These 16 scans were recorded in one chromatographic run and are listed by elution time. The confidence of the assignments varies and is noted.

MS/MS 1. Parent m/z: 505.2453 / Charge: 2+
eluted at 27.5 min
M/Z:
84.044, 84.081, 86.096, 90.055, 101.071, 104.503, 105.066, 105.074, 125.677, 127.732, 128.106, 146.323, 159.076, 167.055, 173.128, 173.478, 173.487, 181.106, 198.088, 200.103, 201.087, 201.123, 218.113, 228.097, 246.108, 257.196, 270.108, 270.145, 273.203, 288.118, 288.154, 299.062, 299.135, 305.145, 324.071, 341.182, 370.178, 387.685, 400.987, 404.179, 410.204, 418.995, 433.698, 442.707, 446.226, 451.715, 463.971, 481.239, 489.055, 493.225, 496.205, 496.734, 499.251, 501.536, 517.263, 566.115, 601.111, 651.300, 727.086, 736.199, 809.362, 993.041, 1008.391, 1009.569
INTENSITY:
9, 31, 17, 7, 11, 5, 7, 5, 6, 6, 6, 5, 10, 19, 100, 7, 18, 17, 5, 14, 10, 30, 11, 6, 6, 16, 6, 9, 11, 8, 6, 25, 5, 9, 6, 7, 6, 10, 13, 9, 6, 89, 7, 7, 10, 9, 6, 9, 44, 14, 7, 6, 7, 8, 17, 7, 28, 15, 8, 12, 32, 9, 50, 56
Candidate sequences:
- SISASASTSQA, probability 0.99
Error: +3.6 ppm
Intensity explained: 38%
Backbone bonds with an ion: 8 of 10
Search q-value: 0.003
Protein match: Probable E3 ubiquitin-protein ligase HECTD4 (HECTD4, Q9Y4D8)
Organism: Homo sapiens
Fragment assignments:
173.13 → a2
809.36 → y9
201.12 → b2
517.26 → b6
86.10 → L/I immonium
651.30 → y7
200.10 → y2-H2O
493.23 → y5
101.07 → Q immonium
218.11 → y2
446.23 → b5
201.09 → y2-NH3
270.15 → b3-H2O
84.04 → Q-NH3 immonium
404.18 → STSQ internal
305.15 → y3
288.12 → y3-NH3
499.25 → b6-H2O
341.18 → b4-H2O
90.06 → y1
496.73 → p-NH3++
288.15 → b3
228.10 → SAS-H2O internal
246.11 → SAS internal

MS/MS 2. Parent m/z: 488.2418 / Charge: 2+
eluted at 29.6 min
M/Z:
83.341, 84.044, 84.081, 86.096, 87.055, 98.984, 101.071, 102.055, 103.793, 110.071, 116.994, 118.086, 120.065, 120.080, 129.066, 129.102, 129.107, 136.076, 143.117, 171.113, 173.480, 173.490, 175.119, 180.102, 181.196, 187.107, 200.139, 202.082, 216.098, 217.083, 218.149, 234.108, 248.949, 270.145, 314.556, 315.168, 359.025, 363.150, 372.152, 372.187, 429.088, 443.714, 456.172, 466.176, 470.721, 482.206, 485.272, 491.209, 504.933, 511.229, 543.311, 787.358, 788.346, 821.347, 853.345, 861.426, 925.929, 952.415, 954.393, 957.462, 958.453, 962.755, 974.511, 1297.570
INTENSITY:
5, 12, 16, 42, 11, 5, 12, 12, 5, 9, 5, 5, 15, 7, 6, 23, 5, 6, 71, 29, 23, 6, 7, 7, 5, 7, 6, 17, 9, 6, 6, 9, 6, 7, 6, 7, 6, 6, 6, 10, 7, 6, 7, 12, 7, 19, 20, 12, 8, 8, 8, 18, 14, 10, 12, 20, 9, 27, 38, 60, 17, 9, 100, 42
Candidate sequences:
- AVSNIQENT, probability 0.98
Error: +2.2 ppm
Intensity explained: 34%
Backbone bonds with an ion: 6 of 8
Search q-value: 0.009
Fragment assignments:
143.12 → a2
86.10 → L/I immonium
171.11 → b2
485.27 → b5
787.36 → y7-H2O
120.07 → y1
788.35 → y7-NH3
102.06 → y1-H2O
491.21 → y4
101.07 → Q immonium
84.04 → E-H2O immonium
87.06 → N immonium
372.19 → b4
234.11 → y2
216.10 → y2-H2O
315.17 → SNI internal
363.15 → y3
372.15 → QEN internal
217.08 → y2-NH3

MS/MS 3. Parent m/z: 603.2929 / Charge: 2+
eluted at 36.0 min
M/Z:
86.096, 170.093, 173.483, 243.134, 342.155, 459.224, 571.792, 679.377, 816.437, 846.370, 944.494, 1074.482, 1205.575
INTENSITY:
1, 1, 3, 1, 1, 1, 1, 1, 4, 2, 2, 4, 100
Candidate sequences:
- NM(ox)QHRYVEL, probability 0.90
Error: +4.4 ppm
Intensity explained: 94%
Backbone bonds with an ion: 6 of 8
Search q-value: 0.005
Fragment assignments:
1205.58 → p
816.44 → y6
1074.48 → b8
846.37 → b6
944.49 → y7
679.38 → y5
243.13 → y2-H2O
86.10 → L/I immonium
342.16 → b5++

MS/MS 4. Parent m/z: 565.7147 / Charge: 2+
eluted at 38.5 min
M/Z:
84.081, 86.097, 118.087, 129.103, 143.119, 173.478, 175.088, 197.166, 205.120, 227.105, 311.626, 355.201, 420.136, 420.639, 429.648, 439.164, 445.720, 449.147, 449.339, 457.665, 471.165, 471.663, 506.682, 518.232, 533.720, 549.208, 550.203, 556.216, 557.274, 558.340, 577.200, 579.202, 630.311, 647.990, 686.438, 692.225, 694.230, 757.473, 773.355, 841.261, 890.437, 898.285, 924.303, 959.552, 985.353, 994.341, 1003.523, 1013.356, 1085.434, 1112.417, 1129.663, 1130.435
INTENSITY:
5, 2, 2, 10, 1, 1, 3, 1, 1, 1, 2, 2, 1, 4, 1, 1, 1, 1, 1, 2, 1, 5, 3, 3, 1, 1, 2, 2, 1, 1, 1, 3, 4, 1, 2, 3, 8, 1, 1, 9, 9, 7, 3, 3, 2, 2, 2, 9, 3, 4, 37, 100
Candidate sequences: no confident match

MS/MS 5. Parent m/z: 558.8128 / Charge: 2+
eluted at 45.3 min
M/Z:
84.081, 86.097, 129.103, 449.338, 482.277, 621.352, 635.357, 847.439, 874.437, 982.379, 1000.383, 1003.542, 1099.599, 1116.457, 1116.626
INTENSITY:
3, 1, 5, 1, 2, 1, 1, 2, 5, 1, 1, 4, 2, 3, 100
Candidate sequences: no reliable match

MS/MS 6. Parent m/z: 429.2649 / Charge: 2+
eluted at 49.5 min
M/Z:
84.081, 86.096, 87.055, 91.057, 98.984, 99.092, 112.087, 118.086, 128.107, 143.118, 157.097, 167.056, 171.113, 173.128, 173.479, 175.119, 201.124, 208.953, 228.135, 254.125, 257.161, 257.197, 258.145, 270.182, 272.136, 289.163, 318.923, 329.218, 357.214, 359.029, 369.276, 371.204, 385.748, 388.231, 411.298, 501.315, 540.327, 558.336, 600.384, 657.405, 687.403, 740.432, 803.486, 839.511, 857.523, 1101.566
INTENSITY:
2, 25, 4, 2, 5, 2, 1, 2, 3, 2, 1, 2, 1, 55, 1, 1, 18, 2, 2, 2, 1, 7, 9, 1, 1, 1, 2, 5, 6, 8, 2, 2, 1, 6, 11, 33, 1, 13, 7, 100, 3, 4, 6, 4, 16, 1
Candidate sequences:
- SLGVINRV, probability 0.95
Error: +2.6 ppm
Intensity explained: 77%
Backbone bonds with an ion: 6 of 7
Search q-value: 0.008
Protein match: Phosphatidylinositol-3,5-bisphosphate 3-phosphatase MTMR2 (MTMR2, Q13614)
Organism: Homo sapiens
Fragment assignments:
657.41 → y6
173.13 → a2
501.32 → y4
86.10 → L/I immonium
201.12 → b2
857.52 → p
258.15 → b3
600.38 → y5
388.23 → y3
357.21 → b4
329.22 → a4
87.06 → N immonium
143.12 → LG-CO internal
118.09 → y1
228.14 → IN internal
371.20 → y3-NH3
171.11 → LG internal
157.10 → GV internal
385.75 → y7++
112.09 → R-NH3 immonium
257.16 → y2-NH3
270.18 → LGV internal

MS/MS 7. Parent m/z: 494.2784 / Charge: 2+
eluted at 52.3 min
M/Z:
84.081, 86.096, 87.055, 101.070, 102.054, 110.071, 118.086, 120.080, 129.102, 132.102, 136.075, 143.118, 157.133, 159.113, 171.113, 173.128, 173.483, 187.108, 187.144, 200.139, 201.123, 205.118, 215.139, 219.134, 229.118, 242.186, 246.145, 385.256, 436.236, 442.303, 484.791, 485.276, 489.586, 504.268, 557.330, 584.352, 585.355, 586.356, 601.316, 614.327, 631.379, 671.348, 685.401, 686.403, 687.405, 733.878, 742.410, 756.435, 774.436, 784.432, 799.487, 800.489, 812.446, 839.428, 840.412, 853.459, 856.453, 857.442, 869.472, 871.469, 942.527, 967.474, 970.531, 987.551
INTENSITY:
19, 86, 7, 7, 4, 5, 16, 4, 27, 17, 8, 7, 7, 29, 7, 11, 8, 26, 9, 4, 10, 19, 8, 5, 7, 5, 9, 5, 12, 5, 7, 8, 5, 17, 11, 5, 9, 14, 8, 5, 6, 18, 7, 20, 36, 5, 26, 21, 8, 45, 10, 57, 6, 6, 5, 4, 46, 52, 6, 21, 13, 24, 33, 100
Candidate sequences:
- KLSLDGQNI, probability 0.85
Error: +2.6 ppm
Intensity explained: 34%
Backbone bonds with an ion: 5 of 8
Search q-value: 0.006
Protein match: Polypyrimidine tract-binding protein 1 (PTBP1, P26599)
Organism: Homo sapiens
Fragment assignments:
987.55 → p
86.10 → L/I immonium
856.45 → b8
742.41 → b7
84.08 → K-NH3 immonium
132.10 → y1
557.33 → b5
246.15 → y2
485.28 → p-H2O++
229.12 → y2-NH3
87.06 → N immonium
101.07 → Q immonium
839.43 → b8-NH3
242.19 → b2
442.30 → b4

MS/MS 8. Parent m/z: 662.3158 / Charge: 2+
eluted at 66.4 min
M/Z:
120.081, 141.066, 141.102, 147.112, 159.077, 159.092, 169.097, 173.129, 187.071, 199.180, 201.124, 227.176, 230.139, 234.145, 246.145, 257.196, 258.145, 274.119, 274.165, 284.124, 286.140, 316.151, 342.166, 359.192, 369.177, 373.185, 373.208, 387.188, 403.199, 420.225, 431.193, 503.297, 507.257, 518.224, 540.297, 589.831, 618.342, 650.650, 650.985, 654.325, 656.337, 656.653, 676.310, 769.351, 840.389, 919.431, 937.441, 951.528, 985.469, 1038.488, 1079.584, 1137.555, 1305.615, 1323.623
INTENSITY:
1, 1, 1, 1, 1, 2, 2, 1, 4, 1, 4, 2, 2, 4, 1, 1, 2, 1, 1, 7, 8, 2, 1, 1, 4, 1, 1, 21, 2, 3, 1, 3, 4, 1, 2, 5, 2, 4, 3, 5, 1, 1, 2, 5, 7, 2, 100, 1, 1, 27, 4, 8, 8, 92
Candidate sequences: not identified

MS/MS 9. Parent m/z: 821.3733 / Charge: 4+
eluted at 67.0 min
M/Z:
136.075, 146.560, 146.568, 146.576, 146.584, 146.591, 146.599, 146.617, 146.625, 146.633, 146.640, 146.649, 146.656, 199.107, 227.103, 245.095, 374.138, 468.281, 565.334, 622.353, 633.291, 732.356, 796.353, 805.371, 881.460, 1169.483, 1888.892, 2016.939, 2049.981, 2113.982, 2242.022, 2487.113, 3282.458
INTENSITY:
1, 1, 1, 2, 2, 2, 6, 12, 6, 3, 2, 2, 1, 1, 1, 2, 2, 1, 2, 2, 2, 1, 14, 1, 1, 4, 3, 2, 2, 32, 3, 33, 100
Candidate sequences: unknown

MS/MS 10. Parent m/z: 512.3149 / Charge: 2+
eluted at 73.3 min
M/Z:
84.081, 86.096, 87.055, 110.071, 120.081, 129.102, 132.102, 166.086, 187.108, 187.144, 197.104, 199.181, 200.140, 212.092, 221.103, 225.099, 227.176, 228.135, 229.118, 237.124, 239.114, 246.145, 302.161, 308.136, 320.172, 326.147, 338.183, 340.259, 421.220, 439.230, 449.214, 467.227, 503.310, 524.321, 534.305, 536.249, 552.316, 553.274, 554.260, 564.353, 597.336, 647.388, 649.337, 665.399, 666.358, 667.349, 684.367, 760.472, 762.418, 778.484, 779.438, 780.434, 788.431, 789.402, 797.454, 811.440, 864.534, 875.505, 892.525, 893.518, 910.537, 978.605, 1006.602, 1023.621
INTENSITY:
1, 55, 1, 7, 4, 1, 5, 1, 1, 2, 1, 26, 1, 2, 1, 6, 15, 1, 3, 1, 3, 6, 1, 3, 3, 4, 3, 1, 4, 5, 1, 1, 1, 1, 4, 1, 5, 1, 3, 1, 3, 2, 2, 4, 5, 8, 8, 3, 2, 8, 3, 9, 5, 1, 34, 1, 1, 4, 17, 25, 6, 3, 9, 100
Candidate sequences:
- ILLSHLSQL, probability 0.95
Error: +2.7 ppm
Intensity explained: 73%
Backbone bonds with an ion: 6 of 8
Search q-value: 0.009
Protein match: Stereocilin (STRC, Q7RTU9)
Organism: Homo sapiens
Fragment assignments:
1023.62 → p
86.10 → L/I immonium
797.45 → y7
199.18 → a2
893.52 → y8-NH3
892.53 → b8
227.18 → b2
684.37 → y6
110.07 → H immonium
225.10 → SH internal
910.54 → y8
132.10 → y1
666.36 → y6-H2O
875.51 → b8-NH3
338.18 → LSH internal
597.34 → y5
779.44 → y7-H2O
320.17 → LSH-H2O internal
503.31 → p-H2O++
564.35 → b5
864.53 → a8
340.26 → b3
197.10 → SH-CO internal

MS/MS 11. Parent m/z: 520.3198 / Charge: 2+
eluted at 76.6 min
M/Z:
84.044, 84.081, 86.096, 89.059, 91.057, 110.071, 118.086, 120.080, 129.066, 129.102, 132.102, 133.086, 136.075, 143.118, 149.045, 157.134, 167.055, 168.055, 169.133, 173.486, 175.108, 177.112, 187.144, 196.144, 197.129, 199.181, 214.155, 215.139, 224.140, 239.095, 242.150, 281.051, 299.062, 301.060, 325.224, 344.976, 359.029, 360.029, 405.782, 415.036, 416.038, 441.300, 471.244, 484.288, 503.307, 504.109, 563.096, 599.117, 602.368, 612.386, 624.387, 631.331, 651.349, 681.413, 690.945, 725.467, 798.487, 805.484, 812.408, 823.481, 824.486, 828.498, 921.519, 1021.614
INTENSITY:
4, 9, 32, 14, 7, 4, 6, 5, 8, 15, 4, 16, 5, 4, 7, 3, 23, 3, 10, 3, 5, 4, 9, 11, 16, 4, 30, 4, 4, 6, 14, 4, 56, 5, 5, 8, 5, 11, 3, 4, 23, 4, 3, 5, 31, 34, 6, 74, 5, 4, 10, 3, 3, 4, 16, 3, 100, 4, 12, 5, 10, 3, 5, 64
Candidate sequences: unknown

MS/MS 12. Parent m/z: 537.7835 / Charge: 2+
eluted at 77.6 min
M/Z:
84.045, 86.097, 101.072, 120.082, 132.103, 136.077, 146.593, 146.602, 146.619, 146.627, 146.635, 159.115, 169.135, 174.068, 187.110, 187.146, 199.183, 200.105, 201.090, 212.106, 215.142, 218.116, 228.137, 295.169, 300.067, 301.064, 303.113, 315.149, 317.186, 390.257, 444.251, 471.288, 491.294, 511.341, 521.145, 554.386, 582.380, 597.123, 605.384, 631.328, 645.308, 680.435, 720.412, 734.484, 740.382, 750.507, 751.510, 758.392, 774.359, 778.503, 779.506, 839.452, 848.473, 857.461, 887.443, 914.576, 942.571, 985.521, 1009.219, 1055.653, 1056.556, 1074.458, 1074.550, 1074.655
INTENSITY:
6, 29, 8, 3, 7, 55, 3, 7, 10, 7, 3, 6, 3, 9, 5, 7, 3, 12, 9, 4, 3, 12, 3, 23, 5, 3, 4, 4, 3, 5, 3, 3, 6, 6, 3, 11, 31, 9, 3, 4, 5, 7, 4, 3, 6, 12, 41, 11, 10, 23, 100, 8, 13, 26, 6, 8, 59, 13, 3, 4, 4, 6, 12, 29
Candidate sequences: none found

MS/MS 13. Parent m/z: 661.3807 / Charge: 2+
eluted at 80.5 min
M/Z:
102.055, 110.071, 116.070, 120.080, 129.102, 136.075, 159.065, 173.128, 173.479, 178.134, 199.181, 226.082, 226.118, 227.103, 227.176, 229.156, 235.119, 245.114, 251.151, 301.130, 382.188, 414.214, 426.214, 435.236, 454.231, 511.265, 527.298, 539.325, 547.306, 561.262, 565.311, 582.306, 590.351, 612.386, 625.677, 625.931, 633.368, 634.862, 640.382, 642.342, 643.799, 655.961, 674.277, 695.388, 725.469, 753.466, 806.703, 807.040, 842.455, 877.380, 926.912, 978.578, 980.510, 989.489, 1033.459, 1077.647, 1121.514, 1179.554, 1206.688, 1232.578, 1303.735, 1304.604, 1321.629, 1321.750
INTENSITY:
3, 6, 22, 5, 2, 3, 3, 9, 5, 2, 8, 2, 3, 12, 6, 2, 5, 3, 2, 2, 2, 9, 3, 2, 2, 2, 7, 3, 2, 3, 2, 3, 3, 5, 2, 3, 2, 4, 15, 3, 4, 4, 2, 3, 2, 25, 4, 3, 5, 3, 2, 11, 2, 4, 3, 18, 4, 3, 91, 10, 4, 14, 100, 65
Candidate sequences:
- LLIYHIPQVEP, probability 0.95
Error: +2.0 ppm
Intensity explained: 56%
Backbone bonds with an ion: 6 of 10
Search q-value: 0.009
Protein match: Small ribosomal subunit protein mS40 (MRPS18B, Q9Y676)
Organism: Homo sapiens
Fragment assignments:
1206.69 → b10
1321.75 → p
753.47 → b6
116.07 → y1
1077.65 → b9
640.38 → b5
227.10 → y2-H2O
978.58 → b8
414.21 → IYH internal
199.18 → a2
527.30 → LIYH internal
110.07 → H immonium
227.18 → b2
612.39 → a5
245.11 → y2
136.08 → Y immonium
539.33 → b9++
102.06 → E immonium
725.47 → a6
511.27 → YHIP internal
454.23 → y4-H2O

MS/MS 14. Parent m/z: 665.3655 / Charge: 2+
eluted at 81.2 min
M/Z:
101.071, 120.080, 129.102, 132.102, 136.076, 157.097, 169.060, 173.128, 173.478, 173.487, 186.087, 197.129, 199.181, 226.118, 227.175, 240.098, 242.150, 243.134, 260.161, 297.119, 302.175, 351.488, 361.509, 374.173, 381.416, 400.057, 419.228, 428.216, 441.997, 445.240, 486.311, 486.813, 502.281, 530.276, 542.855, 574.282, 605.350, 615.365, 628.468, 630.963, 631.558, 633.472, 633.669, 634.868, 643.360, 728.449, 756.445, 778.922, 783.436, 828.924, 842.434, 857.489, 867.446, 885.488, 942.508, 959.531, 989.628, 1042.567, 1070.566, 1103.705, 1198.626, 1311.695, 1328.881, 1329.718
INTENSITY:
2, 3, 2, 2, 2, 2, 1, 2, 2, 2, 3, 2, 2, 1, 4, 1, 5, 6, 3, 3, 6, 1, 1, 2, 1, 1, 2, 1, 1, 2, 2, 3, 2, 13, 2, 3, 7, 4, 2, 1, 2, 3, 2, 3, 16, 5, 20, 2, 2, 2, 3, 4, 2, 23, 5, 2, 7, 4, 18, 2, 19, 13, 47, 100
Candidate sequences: no confident match

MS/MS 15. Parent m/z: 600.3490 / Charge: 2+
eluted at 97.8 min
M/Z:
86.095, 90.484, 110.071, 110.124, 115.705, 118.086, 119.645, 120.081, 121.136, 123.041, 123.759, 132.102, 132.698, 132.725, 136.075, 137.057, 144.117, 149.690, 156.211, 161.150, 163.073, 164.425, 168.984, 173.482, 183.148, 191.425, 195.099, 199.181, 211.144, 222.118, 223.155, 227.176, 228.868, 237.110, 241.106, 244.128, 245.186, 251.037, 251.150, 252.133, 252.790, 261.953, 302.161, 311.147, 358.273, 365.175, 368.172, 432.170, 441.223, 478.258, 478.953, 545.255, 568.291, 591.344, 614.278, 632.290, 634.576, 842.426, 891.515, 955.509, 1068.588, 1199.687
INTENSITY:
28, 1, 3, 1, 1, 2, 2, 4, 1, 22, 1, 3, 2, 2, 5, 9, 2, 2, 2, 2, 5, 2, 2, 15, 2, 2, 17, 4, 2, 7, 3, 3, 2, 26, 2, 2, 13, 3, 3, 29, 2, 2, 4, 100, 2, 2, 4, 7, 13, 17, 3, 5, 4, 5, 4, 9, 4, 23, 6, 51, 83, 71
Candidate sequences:
- FM(ox)HLSPILLL, probability 0.98
Error: +4.2 ppm
Intensity explained: 52%
Backbone bonds with an ion: 7 of 9
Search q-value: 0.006
Protein match: NADH-ubiquinone oxidoreductase chain 4 (MT-ND4, P03905)
Organism: Homo sapiens
Fragment assignments:
1068.59 → b9
1199.69 → p
955.51 → b8
86.10 → L/I immonium
842.43 → b7
478.26 → b8++
245.19 → y2
632.29 → b5
432.17 → b3
891.52 → b8-CH4SO
591.34 → p-H2O++
545.26 → b4
120.08 → F immonium
568.29 → b5-CH4SO
368.17 → b3-CH4SO
614.28 → b5-H2O
132.10 → y1
227.18 → y2-H2O
110.07 → H immonium
358.27 → y3
365.18 → b6++

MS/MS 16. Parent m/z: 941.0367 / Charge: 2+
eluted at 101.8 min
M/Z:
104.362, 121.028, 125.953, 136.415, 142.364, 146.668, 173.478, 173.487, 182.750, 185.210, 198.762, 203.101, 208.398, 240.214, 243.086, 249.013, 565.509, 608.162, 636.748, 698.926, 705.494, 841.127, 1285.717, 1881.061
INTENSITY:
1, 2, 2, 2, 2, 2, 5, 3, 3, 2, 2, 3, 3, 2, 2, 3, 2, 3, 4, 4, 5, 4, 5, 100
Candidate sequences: none found

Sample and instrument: The origin of the sample is Homo sapiens. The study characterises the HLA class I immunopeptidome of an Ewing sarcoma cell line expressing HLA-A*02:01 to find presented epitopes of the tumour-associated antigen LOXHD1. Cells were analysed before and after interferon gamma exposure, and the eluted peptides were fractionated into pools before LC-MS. Conditions of this sample: run type: fraction series; strain: SK-N-MC expressing HLA-A*02:01; material: cells; health: Ewing sarcoma; treatment: untreated; extract: HLA class I peptides (bb7.2 immunoprecipitation); fraction: 8. Take into account that no protease digestion was applied to these peptides. These spectra were measured on Orbitrap Fusion.